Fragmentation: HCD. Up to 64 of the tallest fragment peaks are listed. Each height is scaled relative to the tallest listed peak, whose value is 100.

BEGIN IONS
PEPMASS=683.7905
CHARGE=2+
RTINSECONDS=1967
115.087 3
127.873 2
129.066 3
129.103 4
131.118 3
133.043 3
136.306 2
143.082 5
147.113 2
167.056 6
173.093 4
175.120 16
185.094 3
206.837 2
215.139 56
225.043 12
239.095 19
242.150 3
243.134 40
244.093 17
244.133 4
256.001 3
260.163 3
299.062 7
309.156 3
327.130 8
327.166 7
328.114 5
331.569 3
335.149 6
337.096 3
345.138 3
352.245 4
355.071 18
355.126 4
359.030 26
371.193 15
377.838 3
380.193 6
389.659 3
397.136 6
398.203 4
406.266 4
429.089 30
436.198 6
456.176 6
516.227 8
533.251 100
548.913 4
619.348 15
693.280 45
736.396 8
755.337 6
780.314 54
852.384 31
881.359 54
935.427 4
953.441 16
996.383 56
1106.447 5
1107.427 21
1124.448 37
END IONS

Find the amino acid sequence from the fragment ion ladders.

The precursor, m/z 683.7905 with charge state 2+, has neutral mass 1365.566 Da.

y series, C-terminal residue first, counted from water plus a proton (19.018):
y1 175.120: +156.102 = R
y2 335.149: +160.029 = C(+57.02)
y3 436.198: +101.049 = T
y4 533.251: +97.053 = P
y5 693.280: +160.029 = C(+57.02)
y6 780.314: +87.034 = S
y7 881.359: +101.045 = T
y8 996.383: +115.024 = D
y9 1124.448: +128.065 = Q
Subtract the last y ion from the whole peptide (MH+): 242.13 = perhaps E + L/I, or K + N (order unknown)

From a start of one proton (1.007), the b ions read from the N-terminal end:
b2 243.134: +242.127 = perhaps E + L/I, or K + N (order unknown)
b3 371.193: +128.059 = Q

What the steps support is [242.127]QDTSC[Carbamidomethyl]PTC[Carbamidomethyl]R; they leave the rest open.

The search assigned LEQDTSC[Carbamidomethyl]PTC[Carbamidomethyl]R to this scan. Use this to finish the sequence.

Gap 242.127 -> LE (242.127)
Its calculated mass is 1365.565 Da, and the precursor gives 1365.566.

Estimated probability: 99%
Fragment matches: 533.25 y4, 996.38 y8, 215.14 a2, 780.31 y6, 881.36 y7, 693.28 y5, 243.13 b2, 1124.45 y9, 1107.43 y9-NH3, 244.09 QD internal, 175.12 y1, 371.19 b3, 327.13 QDT-H2O internal, 516.23 y4-NH3, 335.15 y2, 436.20 y3, 1106.45 y9-H2O, 133.04 imm C(cam), 345.14 QDT internal